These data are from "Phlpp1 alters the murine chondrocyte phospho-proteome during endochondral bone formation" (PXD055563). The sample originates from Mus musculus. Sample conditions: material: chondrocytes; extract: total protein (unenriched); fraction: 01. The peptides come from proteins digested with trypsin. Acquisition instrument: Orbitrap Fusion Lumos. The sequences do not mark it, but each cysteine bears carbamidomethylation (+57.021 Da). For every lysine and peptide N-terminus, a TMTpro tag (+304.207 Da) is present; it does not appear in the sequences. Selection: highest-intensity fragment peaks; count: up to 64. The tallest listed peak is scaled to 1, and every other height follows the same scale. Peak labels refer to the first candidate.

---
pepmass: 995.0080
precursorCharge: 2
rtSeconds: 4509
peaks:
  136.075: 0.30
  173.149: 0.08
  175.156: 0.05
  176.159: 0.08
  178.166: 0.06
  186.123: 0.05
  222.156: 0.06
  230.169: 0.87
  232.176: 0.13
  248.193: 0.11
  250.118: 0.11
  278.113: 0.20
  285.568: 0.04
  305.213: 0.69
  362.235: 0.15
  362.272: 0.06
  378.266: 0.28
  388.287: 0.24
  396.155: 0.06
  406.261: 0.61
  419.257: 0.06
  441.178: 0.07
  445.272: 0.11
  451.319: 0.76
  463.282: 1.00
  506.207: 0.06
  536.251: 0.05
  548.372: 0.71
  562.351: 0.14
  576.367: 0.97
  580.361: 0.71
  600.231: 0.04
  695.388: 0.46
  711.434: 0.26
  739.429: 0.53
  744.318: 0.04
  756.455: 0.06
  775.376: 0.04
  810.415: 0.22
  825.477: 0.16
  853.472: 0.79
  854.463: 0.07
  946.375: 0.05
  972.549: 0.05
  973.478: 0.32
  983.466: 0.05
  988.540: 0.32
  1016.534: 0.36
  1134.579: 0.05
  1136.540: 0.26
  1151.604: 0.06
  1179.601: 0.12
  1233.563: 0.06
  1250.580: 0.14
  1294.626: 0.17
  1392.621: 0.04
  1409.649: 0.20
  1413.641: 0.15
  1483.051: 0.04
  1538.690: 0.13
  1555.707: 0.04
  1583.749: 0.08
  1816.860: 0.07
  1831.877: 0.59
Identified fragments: 451.319 = y1 +K; 580.361 = y2 +E; 695.388 = y3 +D; 810.415 = y4 +D; 973.478 = y5 +Y; 1136.540 = y6 +Y; 1250.580 = y7 +N; 1413.641 = y8 +Y; 1583.749 = y10 +GL; 406.261 = b1 +T; 463.282 = b2 +G; 576.367 = b3 +L; 739.429 = b4 +Y; 853.472 = b5 +N; 1016.534 = b6 +Y; 1179.601 = b7 +Y; 1294.626 = b8 +D; 1409.649 = b9 +D; 1538.690 = b10 +E; 562.351 = y2-H2O; 1233.563 = y7-NH3; 445.272 = b2-H2O; 1392.621 = b9-NH3; 378.266 = a1; 548.372 = a3; 711.434 = a4; 825.477 = a5; 988.540 = a6; 1151.604 = a7; 250.118 = int(YN-CO); 278.113 = int(YN); 441.178 = int(YNY); 136.075 = Imm-Y; 305.213 = intact tag
Putative peptide: TGLYNYYDDEK
P(correct): 0.99
Mods: only the fixed ones
Molecular formula: C78[13C]14H135N15[15N]4O29
Monoisotopic mass: 1988.0024 Da
Source protein: Serpin H1 (Serpinh1, P19324)
Location: 239-249
Precursor neutral mass: 1988.001 Da